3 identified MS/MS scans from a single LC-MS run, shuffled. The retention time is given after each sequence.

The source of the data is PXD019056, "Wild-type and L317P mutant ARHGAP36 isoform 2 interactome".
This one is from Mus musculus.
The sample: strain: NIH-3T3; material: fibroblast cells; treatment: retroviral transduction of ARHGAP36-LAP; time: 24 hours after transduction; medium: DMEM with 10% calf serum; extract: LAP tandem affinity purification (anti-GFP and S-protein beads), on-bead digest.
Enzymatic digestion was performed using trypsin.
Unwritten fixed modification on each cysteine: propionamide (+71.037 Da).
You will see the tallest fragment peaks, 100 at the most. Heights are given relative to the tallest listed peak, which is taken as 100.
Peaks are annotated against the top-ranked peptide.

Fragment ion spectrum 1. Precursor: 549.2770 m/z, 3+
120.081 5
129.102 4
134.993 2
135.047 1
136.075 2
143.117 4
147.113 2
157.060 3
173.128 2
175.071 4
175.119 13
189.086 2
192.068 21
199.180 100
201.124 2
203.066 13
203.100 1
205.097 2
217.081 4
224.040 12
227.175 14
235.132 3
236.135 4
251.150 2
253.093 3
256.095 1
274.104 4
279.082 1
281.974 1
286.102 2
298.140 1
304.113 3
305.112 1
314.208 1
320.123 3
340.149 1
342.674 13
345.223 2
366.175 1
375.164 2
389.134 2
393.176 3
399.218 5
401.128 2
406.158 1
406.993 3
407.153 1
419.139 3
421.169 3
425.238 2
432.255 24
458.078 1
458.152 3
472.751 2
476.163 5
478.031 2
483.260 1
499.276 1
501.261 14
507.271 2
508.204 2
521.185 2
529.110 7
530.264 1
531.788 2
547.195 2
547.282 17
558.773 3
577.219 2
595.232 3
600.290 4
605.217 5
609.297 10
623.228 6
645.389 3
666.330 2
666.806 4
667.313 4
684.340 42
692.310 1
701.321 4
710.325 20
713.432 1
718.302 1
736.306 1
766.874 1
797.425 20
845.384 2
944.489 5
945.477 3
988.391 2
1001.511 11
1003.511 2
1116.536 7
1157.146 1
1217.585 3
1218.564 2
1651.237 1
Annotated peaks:
* 175.119 = y1 +R
* 345.223 = y3 +GL
* 432.255 = y4 +S
* 547.282 = y5 +D
* 684.340 = y6 +H
* 342.674 = y6++
* 797.425 = y7 +I
* 399.218 = y7++
* 944.489 = y8 +F
* 472.751 = y8++
* 1001.511 = y9 +G
* 501.261 = y9++
* 1116.536 = y10 +D
* 558.773 = y10++
* 1217.585 = y11 +T
* 609.297 = y11++
* 666.806 = y12++ +D
* 710.325 = y13++ +S
* 766.874 = y14++ +I
* 227.175 = b2 +LI
* 314.208 = b3 +S
* 666.330 = y6-H2O
* 667.313 = y6-NH3
* 600.290 = y11-H2O++
* 701.321 = y13-H2O++
* 199.180 = a2
* 173.128 = internal-IS-CO
* 175.071 = internal-SD-CO
* 189.086 = internal-DT-CO
* 201.124 = internal-IS
* 203.066 = internal-SD
* 205.097 = internal-GF
* 217.081 = internal-DT
* 251.150 = internal-IH
* 253.093 = internal-HD
* 274.104 = internal-TDG
* 286.102 = internal-SDT-H2O
* 304.113 = internal-SDT
* 320.123 = internal-DGF
* 366.175 = internal-IHD
* 419.139 = internal-SDTD
* 421.169 = internal-TDGF
* 120.081 = F immonium
Proposed peptide: LISDTDGFIHDSGLR
Reliability: very high
Next best: none in contention
Elution time: 46.4 minutes

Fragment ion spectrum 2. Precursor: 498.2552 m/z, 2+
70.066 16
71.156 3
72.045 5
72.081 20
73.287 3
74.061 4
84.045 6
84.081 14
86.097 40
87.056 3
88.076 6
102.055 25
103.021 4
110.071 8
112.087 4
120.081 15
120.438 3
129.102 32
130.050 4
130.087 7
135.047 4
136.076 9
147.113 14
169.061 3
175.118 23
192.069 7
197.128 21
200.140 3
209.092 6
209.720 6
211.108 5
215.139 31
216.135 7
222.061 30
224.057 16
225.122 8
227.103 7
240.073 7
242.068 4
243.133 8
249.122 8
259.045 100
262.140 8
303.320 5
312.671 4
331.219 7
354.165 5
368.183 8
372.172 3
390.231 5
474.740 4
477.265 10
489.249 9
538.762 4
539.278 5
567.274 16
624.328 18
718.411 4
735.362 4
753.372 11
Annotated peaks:
* 147.113 = y1 +K
* 262.140 = y2 +D
* 390.231 = y3 +K
* 477.265 = y4 +S
* 624.328 = y5 +F
* 312.671 = y5++
* 753.372 = y6 +E
* 243.133 = b2 +EL
* 372.172 = b3 +E
* 129.102 = y1-H2O
* 130.087 = y1-NH3
* 735.362 = y6-H2O
* 368.183 = y6-H2O++
* 225.122 = b2-H2O
* 354.165 = b3-H2O
* 102.055 = a1
* 215.139 = a2
* 489.249 = precursor-H2O++
* 84.045 = E-H2O immonium
* 84.081 = K-NH3 immonium
* 86.097 = L/I immonium
* 120.081 = F immonium
Proposed peptide: ELEFSKDK
Reliability: very high
Next best: none in contention
Elution time: 20.3 minutes

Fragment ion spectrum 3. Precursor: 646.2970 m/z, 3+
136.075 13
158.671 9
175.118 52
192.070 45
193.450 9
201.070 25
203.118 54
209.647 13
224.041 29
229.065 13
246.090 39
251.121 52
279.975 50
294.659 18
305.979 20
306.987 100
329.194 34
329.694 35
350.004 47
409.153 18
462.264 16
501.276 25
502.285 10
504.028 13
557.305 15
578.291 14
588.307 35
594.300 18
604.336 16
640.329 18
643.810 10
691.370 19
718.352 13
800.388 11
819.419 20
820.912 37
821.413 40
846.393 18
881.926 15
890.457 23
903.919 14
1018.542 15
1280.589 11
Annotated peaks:
* 175.118 = y1 +R
* 462.264 = y4 +SLS
* 604.336 = y6 +AA
* 691.370 = y7 +S
* 819.419 = y9 +GA
* 890.457 = y10 +A
* 578.291 = y12++ +HQ
* 846.393 = y16++
* 246.090 = b2 +MN
* 409.153 = b3 +Y
* 229.065 = b2-NH3
* 136.075 = Y immonium
Proposed peptide: MNYMQNHQAGASAASLSR
Reliability: very high
Next best: none in contention
Elution time: 28.9 minutes